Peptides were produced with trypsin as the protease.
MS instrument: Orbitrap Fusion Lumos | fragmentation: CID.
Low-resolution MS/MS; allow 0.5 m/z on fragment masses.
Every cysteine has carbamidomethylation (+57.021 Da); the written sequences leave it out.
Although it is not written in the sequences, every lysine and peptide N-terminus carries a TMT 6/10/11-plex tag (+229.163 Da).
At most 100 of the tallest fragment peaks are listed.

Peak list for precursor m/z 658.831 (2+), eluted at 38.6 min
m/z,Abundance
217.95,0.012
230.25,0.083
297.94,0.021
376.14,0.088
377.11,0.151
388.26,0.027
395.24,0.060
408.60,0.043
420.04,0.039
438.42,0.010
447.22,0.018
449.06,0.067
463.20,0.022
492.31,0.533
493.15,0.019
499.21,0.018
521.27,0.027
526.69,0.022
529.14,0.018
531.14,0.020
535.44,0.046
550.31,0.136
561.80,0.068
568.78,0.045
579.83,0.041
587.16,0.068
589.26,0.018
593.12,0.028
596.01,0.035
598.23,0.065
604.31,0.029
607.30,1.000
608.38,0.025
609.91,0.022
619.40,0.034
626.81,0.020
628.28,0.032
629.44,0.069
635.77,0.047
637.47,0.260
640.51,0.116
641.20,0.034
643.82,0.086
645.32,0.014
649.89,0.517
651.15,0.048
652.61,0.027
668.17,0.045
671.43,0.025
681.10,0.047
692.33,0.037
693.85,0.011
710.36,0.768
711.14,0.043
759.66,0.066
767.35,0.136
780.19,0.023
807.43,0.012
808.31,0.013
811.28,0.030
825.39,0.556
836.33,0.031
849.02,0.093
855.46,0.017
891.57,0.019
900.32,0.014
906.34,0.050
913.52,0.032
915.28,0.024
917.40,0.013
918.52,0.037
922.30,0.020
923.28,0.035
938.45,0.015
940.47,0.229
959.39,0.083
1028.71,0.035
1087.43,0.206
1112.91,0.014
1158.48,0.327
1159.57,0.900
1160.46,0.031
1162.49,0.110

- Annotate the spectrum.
  376.14: y1
463.20: y2
550.31: y3
710.36: y4
825.39: y5
940.47: y6
377.11: b1
492.31: b2
607.30: b3
767.35: b4
692.33: y4-H2O
807.43: y5-H2O
589.26: b3-H2O
836.33: b5-H2O
649.89: precursor-H2O++
493.15: b2 isotope
608.38: b3 isotope

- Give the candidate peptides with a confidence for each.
  FDDCSSK (prob. 0.99)

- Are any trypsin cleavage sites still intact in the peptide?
  Count: 0.

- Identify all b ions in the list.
  b1, b2, b3 and b4.

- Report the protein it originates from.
  Probable ATP-dependent RNA helicase DHX40 (DHX40, Q8IX18), residues 136 to 142.

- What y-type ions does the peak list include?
  y1, y2, y3, y4, y5 and y6.